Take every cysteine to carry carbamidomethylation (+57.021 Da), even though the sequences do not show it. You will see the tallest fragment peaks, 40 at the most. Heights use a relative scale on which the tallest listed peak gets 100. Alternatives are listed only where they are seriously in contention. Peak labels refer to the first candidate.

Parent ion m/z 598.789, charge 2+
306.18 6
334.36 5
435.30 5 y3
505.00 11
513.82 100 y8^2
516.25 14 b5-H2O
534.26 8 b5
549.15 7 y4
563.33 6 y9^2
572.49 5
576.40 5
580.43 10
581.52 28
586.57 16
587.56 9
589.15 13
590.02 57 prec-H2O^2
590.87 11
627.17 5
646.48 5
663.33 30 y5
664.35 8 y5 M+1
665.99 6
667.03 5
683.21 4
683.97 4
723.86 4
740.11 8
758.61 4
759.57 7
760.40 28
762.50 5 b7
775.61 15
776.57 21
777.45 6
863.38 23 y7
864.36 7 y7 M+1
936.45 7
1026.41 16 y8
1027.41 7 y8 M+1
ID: AVYSLNNEMR [99%]
Theoretical neutral mass: 1195.5656 Da; Explained intensity: 54%; Bonds covered: 6 of 9; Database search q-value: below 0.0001; Precursor neutral mass: 1195.563 Da

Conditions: In terms of species, the sample is from Magallana gigas. Peptides were produced with trypsin as the protease. Expect fragment mass errors of up to 0.5 m/z.